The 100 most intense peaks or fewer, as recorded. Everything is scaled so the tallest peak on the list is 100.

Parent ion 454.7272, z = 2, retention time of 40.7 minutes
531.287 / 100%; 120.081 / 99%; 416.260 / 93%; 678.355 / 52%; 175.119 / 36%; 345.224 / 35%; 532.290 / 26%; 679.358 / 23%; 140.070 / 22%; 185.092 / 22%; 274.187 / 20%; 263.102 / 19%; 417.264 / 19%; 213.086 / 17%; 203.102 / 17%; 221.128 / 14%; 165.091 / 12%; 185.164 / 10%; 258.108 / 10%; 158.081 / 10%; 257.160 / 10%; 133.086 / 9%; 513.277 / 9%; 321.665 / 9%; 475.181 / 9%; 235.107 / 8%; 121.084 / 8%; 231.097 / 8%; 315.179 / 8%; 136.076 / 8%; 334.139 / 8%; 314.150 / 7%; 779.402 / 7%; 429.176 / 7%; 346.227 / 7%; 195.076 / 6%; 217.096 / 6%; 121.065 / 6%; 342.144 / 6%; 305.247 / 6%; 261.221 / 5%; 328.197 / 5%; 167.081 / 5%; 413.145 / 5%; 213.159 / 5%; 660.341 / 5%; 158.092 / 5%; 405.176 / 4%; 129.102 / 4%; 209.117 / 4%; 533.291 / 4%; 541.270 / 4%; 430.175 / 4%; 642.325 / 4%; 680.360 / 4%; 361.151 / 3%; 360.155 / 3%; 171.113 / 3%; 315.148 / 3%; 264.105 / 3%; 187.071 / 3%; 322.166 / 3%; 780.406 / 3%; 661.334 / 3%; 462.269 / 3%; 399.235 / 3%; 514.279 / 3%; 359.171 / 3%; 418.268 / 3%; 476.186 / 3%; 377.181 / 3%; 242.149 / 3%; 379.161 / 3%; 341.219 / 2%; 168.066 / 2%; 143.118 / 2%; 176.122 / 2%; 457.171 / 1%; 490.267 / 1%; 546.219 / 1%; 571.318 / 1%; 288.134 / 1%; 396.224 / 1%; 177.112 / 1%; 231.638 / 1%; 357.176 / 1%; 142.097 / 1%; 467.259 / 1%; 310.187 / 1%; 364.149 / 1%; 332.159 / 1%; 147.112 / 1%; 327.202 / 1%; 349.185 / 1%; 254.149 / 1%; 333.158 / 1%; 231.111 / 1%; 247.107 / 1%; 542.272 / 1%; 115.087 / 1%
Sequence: ETFDAAVR
Match probability: 0.99
Theoretical neutral mass: 907.4399 Da
Precursor mass error: -0.1 ppm
Bond coverage: 7 of 7
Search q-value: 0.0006
Observed mass: 907.440 Da
Peak labels: 120.08 (imm(F)) | 121.08 (imm(F) iso1) | 143.12 (int(AV-CO)) | 158.09 (y1-NH3) | 171.11 (int(AV)) | 175.12 (y1) | 176.12 (y1 iso1) | 187.07 (int(DA)) | 203.10 (a2) | 213.09 (b2-H2O) | 231.10 (b2) | 235.11 (int(FD-CO)) | 242.15 (int(AAV)) | 257.16 (y2-NH3) | 258.11 (int(DAA)) | 263.10 (int(FD)) | 264.11 (int(FD) iso1) | 274.19 (y2) | 328.20 (y3-NH3) | 334.14 (int(FDA)) | 345.22 (y3) | 346.23 (y3 iso1) | 357.18 (int(DAAV)) | 360.16 (b3-H2O) | 364.15 (int(TFD)) | 399.24 (y4-NH3) | 405.18 (int(FDAA)) | 416.26 (y4) | 417.26 (y4 iso1) | 418.27 (y4 iso2) | 475.18 (b4-H2O) | 476.19 (b4-H2O iso1) | 513.28 (y5-H2O) | 514.28 (y5-H2O iso1) | 531.29 (y5) | 532.29 (y5 iso1) | 533.29 (y5 iso2) | 546.22 (b5-H2O) | 660.34 (y6-H2O) | 661.33 (y6-NH3) | 678.36 (y6) | 679.36 (y6 iso1) | 680.36 (y6 iso2) | 779.40 (y7) | 780.41 (y7 iso1)

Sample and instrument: The peptides come from proteins digested with trypsin. For these measurements the instrument was Orbitrap Fusion Lumos.